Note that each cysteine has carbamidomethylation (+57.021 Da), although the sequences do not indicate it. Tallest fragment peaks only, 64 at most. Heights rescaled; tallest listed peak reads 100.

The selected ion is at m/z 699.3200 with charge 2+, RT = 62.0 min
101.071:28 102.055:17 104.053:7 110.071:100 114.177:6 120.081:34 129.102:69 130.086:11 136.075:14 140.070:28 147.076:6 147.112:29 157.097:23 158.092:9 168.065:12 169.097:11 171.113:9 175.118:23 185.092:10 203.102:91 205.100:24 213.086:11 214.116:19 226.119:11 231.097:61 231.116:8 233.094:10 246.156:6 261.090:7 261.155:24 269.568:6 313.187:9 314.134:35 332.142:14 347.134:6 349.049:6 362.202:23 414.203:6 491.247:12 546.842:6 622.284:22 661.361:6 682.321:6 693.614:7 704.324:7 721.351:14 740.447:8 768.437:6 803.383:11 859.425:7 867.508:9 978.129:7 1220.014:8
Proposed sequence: TETMN[Deamidated]VVMETNK
Certainty: medium, 70%
Also possible: TETMNVVMETNK via the M+1 peak, very low, 30%
Either deamidation, or the instrument picked a heavier isotope.
Source protein: Nucleoprotein TPR (TPR, P12270)
Location: 1266-1277
Organism: Homo sapiens
Measured neutral mass: 1396.625 Da
Annotation for the leading candidate: 102.055 E immonium | 104.053 M immonium | 129.102 y1-H2O | 130.086 y1-NH3 | 147.112 y1 | 203.102 a2 | 213.086 b2-H2O | 231.097 b2 | 261.155 y2 | 314.134 b3-H2O | 332.142 b3 | 362.202 y3 | 491.247 y4 | 622.284 y5 | 704.324 y6-NH3 | 721.351 y6

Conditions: Biological source: Homo sapiens. Recorded for this sample: material: colon mucosa biopsy (sigmoid); clinical group: ulcerative colitis (non-inflamed tissue); method: nanoLC C18, Q Exactive Plus, positive DDA, label-free. Proteolysis: trypsin. Fragmentation method: HCD.